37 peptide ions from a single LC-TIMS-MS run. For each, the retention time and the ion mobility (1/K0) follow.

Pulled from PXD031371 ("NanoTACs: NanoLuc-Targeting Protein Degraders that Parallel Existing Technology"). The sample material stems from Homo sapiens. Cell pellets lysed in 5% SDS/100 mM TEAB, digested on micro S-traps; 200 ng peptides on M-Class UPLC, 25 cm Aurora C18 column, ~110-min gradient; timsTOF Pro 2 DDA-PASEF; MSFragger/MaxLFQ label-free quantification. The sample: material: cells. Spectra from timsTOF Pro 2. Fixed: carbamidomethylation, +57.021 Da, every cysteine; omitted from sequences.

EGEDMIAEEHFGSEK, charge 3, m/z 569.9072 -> 1/K0 0.833, RT 58.3 min
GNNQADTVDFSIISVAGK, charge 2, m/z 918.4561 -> 1/K0 1.107, RT 91.1 min
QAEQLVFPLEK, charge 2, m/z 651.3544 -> 1/K0 0.928, RT 80.4 min
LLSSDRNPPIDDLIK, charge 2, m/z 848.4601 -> 1/K0 1.086, RT 77.1 min
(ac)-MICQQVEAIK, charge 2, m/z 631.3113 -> 1/K0 0.931, RT 43.3 min
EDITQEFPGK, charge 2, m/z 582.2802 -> 1/K0 0.852, RT 59.3 min
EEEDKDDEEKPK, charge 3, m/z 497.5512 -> 1/K0 0.746, RT 11.0 min
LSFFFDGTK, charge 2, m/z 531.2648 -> 1/K0 0.826, RT 88.6 min
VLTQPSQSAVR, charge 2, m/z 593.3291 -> 1/K0 0.870, RT 39.8 min
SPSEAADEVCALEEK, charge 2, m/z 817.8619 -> 1/K0 1.000, RT 65.9 min
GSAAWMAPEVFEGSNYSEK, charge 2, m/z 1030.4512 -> 1/K0 1.115, RT 90.8 min
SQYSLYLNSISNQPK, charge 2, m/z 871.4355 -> 1/K0 1.095, RT 76.7 min
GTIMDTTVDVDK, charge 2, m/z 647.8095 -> 1/K0 0.916, RT 62.7 min
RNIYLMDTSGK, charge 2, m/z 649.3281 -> 1/K0 0.914, RT 48.0 min
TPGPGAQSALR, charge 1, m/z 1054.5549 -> 1/K0 1.436, RT 38.1 min
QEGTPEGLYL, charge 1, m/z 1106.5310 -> 1/K0 1.468, RT 83.2 min
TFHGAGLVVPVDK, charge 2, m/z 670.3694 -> 1/K0 0.930, RT 59.8 min
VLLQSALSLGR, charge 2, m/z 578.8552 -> 1/K0 0.891, RT 82.9 min
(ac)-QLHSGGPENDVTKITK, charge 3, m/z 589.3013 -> 1/K0 0.802, RT 89.1 min
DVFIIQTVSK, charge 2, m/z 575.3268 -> 1/K0 0.870, RT 80.2 min
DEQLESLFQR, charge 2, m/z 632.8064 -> 1/K0 0.904, RT 84.0 min
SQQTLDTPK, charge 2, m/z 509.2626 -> 1/K0 0.825, RT 33.0 min
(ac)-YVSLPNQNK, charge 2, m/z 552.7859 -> 1/K0 0.849, RT 41.1 min
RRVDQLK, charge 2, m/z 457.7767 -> 1/K0 0.780, RT 11.2 min
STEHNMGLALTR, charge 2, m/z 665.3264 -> 1/K0 0.928, RT 45.8 min
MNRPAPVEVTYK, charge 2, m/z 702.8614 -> 1/K0 0.932, RT 46.2 min
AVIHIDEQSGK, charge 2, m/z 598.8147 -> 1/K0 0.892, RT 38.3 min
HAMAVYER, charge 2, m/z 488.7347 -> 1/K0 0.822, RT 15.0 min
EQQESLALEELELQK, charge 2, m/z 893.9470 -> 1/K0 1.082, RT 86.6 min
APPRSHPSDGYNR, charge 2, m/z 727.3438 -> 1/K0 0.939, RT 35.6 min
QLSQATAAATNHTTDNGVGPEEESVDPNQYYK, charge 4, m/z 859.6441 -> 1/K0 0.967, RT 69.5 min
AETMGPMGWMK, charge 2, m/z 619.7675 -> 1/K0 0.885, RT 77.9 min
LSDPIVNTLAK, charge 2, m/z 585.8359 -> 1/K0 0.879, RT 73.7 min
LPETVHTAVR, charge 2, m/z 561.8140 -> 1/K0 0.866, RT 38.7 min
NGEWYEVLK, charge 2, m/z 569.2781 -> 1/K0 0.863, RT 80.7 min
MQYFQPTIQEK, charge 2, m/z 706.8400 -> 1/K0 0.967, RT 66.1 min
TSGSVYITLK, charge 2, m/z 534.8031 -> 1/K0 0.858, RT 57.9 min